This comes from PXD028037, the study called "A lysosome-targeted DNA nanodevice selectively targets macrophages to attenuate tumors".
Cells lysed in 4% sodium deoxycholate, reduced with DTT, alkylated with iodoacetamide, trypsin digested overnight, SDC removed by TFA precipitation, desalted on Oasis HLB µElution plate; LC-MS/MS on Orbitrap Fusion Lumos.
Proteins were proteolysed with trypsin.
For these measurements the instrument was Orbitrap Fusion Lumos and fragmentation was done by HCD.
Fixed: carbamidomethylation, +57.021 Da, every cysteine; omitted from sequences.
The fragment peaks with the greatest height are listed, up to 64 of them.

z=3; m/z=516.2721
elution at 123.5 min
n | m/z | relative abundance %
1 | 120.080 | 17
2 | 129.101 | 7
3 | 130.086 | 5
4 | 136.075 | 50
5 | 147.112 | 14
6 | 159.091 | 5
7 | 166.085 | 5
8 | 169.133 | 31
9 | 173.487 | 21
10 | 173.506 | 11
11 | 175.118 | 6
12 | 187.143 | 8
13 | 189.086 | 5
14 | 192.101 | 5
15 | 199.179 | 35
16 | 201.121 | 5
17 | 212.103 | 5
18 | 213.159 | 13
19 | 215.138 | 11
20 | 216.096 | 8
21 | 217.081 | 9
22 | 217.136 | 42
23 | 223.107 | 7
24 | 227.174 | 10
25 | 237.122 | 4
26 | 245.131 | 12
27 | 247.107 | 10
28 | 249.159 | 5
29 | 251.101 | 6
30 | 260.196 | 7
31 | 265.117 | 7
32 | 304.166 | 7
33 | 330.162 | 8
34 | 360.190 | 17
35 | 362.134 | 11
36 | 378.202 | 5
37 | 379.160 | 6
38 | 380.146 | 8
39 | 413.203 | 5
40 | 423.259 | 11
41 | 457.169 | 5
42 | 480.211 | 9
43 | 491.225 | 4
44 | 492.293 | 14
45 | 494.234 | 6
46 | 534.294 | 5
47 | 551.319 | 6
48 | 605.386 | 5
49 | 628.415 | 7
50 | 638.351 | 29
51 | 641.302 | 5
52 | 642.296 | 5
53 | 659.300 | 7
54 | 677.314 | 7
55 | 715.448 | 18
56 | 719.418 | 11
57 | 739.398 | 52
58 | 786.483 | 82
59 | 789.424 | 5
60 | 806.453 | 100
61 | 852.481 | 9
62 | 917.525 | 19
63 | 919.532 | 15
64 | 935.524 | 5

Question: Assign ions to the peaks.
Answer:
mz,ion
147.112,y1 +K
260.196,y2 +I
423.259,y3 +Y
551.319,y4 +Q
638.351,y5 +S
739.398,y6 +T
852.481,y7 +L
251.101,b2 +YS
380.146,b3 +E
129.101,y1-H2O
130.086,y1-NH3
534.294,y4-NH3
935.524,y8-H2O
362.134,b3-H2O
677.314,b6-H2O
223.107,a2
379.160,int. SQY
480.211,int. TSQY
136.075,imm(Y)

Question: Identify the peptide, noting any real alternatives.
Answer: {"YSELTTLTSQYIK": "almost certain, 99%"}
Further peaks fit a co-eluting peptide: IISNLFLGR [z=2] - y1 175.118, b2 227.174, y4 492.293, y6 719.418, y7 806.453, y8 919.532